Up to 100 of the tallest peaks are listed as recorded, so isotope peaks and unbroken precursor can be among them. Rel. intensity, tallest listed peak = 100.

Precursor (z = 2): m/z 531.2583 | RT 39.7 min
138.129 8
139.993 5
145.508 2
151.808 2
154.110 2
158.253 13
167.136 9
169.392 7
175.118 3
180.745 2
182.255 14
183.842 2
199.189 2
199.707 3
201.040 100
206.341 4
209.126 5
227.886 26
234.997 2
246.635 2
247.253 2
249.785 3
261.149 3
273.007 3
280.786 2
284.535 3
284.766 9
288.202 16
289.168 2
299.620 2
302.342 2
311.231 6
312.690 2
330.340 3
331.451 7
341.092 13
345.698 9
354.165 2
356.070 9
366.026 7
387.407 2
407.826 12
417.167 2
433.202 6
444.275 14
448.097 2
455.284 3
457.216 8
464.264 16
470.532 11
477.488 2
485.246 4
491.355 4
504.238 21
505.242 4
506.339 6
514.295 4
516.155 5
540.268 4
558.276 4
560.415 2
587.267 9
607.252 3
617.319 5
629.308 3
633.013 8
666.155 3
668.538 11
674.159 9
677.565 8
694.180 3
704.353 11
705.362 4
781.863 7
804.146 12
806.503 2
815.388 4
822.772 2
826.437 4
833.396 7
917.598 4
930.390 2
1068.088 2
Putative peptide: N(+0.98)LQ(+0.98)SIAEER (good)
Mods: deamidation on N1 and deamidation on Q3
Elemental formula: C43H72N12O19
Monoisotopic mass: 1060.5037 Da
Share of listed intensity explained: 13%
Bonds covered: 6 of 8
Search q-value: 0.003
Protein match: Ribosomal protein L15 (RpL15, Q5UAS3)
Fragment matches: 504.238 [y4] | 704.353 [y6] | 833.396 [y7] | 433.202 [y3] | 617.319 [y5] | 540.268 [b5-H2O] | 558.276 [b5] | 505.242 [y4 isotope] | 705.362 [y6 isotope] | 815.388 [y7-H2O] | 629.308 [b6] | 175.118 [y1]

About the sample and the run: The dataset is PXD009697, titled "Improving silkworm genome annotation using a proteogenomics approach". The sample analysed here came from Bombyx mori. Protease used: trypsin. Instrument for these spectra: LTQ Orbitrap.